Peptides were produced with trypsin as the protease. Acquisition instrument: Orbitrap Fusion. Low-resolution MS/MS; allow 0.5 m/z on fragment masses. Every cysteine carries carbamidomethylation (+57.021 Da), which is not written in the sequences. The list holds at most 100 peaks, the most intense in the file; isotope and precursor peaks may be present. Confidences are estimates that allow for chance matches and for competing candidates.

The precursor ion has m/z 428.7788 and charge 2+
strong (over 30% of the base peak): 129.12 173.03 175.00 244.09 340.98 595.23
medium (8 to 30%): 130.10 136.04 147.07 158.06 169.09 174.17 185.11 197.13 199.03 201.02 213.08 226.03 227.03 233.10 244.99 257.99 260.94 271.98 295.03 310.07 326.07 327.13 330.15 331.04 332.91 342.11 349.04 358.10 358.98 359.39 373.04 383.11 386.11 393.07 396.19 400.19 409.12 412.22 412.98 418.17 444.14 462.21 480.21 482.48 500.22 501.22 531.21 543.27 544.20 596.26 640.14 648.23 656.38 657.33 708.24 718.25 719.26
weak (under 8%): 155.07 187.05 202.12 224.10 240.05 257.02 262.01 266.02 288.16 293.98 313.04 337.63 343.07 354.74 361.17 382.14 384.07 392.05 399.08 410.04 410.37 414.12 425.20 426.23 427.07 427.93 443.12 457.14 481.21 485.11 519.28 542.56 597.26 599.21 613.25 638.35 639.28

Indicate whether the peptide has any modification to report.
No modification to report.

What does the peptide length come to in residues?
8 residues.

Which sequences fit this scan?
TVIVLSPK (almost certain)

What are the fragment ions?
[(147.07, "y1"), (244.09, "y2"), (331.04, "y3"), (444.14, "y4"), (543.27, "y5"), (656.38, "y6"), (201.02, "b2"), (613.25, "b6"), (129.12, "y1-18"), (638.35, "y6-18"), (595.23, "b6-18"), (173.03, "a2"), (596.26, "b6-18 13C")]

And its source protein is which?
Anti-sigma factor antagonist (Tery_1167, Q116P6), residues 17 to 24.